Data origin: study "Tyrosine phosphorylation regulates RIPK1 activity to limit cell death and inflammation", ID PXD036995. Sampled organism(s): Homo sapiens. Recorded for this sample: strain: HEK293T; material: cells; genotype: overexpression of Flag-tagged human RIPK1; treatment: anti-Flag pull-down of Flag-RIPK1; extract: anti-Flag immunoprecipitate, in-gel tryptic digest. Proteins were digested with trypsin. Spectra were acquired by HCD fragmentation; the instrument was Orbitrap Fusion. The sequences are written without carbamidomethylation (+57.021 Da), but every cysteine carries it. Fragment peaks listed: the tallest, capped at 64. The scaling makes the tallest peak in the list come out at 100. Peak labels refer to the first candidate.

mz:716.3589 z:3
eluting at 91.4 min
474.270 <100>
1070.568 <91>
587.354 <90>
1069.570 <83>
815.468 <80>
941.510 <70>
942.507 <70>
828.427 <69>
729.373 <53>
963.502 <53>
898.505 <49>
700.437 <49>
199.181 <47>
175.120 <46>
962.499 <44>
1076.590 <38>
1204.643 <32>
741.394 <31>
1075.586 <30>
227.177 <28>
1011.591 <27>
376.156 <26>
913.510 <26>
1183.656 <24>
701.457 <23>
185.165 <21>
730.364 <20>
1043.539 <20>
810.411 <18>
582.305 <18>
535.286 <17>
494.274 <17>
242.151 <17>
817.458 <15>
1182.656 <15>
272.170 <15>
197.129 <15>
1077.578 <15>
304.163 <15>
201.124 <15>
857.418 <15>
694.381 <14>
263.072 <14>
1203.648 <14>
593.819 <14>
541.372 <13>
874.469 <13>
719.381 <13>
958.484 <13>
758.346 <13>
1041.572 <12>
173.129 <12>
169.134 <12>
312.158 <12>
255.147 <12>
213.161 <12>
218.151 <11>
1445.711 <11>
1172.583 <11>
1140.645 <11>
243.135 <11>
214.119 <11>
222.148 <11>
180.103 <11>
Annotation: y(1) = 175.120; y(2) = 272.170; y(4) = 582.305; y(5) = 729.373; y(6) = 828.427; y(8) = 1043.539; y(9) = 1172.583; b(2) = 242.151; y(2)-17 = 255.147; b(7)-17 = 758.346; b(8)-17 = 857.418
Call: QLVTSMDVTETNVFFYPR
Certainty: 0.90
PTMs: none; Calculated mass: 2146.0405 Da; Matched intensity: 16%; Bond coverage: 8 of 17; Protein: Protein transport protein Sec24C (SEC24C, P53992); Protein positions: 933-950; Neutral mass: 2146.055 Da; Order not fixed by the main ion series: Q1-L2, V3-T9, T11-N12, F15-Y16